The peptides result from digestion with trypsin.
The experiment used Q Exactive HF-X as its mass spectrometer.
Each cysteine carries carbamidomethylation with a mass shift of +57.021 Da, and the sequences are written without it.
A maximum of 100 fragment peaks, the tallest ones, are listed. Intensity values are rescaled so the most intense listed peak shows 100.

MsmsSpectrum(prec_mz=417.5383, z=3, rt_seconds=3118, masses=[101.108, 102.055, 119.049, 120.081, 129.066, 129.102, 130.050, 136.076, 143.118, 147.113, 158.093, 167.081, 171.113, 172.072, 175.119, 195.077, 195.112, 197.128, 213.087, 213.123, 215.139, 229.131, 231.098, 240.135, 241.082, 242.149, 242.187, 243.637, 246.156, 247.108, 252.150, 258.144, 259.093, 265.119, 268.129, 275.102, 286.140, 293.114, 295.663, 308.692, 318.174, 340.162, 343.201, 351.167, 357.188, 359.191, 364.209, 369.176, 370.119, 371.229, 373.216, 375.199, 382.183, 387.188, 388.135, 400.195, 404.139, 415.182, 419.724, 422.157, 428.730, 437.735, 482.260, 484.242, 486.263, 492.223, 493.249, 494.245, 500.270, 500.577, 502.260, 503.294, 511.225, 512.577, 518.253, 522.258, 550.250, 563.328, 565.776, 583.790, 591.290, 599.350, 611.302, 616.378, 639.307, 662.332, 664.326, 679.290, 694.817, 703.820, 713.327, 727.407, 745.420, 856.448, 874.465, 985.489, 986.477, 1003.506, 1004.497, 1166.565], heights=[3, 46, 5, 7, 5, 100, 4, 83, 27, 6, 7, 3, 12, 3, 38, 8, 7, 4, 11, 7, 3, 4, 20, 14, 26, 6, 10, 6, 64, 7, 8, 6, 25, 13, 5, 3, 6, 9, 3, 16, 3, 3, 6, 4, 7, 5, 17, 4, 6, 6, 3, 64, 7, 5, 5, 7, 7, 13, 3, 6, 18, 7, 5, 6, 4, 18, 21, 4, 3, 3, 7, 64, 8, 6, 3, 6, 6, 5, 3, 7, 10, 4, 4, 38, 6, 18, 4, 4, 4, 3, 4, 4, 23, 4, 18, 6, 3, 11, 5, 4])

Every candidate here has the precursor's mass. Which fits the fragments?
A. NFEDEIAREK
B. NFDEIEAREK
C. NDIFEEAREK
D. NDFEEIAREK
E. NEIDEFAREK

Candidate D. Looking at matched b and y ions, we get 7 for A, 7 for B, 3 for C, 9 for D and 3 for E.

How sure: 99%
Annotated peaks:
ion	m/z
y_1-H2O+	129.10
y_4+	503.29
immonium E	102.06
y_5+	616.38
y_6+	745.42
y_7-H2O++	428.73
y_7+	874.47
y_6-H2O++	364.21
y_5++	308.69
y_4++	252.15
y_7++	437.74
y_8-H2O++	502.26
int ARE	357.19
immonium F	120.08
y_1+	147.11
y_2-H2O+	258.14
y_4-NH3++	243.64
y_8-NH3+	1004.50
y_4-NH3+	486.26
y_6-H2O+	727.41
y_5-NH3+	599.35
y_7-H2O+	856.45
immonium K	101.11
y_6++	373.22